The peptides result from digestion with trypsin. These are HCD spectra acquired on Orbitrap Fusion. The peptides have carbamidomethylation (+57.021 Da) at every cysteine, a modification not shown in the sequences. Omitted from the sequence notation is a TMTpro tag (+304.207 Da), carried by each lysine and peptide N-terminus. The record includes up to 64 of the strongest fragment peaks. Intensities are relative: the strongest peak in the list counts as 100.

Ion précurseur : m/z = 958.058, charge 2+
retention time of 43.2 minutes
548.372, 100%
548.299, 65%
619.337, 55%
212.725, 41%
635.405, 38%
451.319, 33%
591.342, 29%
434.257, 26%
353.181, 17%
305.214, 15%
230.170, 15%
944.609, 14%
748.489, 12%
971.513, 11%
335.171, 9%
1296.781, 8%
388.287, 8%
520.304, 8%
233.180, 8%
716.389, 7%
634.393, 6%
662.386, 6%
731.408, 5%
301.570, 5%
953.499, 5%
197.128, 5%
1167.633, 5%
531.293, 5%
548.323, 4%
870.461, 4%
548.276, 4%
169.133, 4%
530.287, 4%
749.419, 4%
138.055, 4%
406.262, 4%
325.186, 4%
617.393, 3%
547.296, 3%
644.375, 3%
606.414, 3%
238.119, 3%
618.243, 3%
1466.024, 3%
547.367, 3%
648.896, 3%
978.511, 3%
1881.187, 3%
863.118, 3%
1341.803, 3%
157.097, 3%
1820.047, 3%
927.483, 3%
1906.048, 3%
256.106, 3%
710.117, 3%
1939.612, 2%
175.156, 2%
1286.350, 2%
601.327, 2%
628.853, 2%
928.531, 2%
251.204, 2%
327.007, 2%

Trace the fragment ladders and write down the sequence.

A neutral mass of 1914.101 Da follows from the precursor at m/z 958.058 with charge 2+.

With water plus a proton (19.018) as the starting point, the y ladder from the C-terminus reads:
y1 451.319: +432.301 = K(+304.21)
y2 548.372: +97.053 = P
y3 635.405: +87.033 = S
y4 748.489: +113.084 = L/I
y6 944.609: +196.120 = possibly P + V (order not shown)
y 1296.781: +352.172 = a gap that this step does not resolve
From the last y ion up to MH+: 618.33 = possibly Q + W, after taking off the terminal +304.21 (order not shown)

In the b series, reading runs from the N-terminus and begins at a proton (1.007):
b1 434.257: +433.250 = E with the terminal +304.21
b2 548.299: +114.042 = N
b3 619.337: +71.038 = A
b4 716.389: +97.052 = P
b6 870.461: +154.072 = possibly G + P (order not shown)
b7 971.513: +101.052 = T
b9 1167.633: +196.120 = possibly P + V (order not shown)

Sequence with mass gaps: ENAP[154.072 Da]T[196.120 Da]LSPK. Each L may be isoleucine.

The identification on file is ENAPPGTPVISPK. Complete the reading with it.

154.072 = PG (calculated 154.074)
196.120 = PV (calculated 196.121)
Whole peptide: calculated 1914.107 Da, measured 1914.101.

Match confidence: secure
Peaks accounted for:
- PV-28 internal, 169.133
- PV internal, 197.128
- intact tag, 305.214
- PPGT internal, 353.181
- a1, 406.262
- b1, 434.257
- y1, 451.319
- a2, 520.304
- b2-18, 530.287
- b2, 548.299
- y2, 548.372
- a3, 591.342
- b3-18, 601.327
- y3-18, 617.393
- b3, 619.337
- y3, 635.405
- y10^2+, 648.896
- b4, 716.389
- y4, 748.489
- b6, 870.461
- y6, 944.609
- b7-18, 953.499
- b7, 971.513
- b9, 1167.633
- y10, 1296.781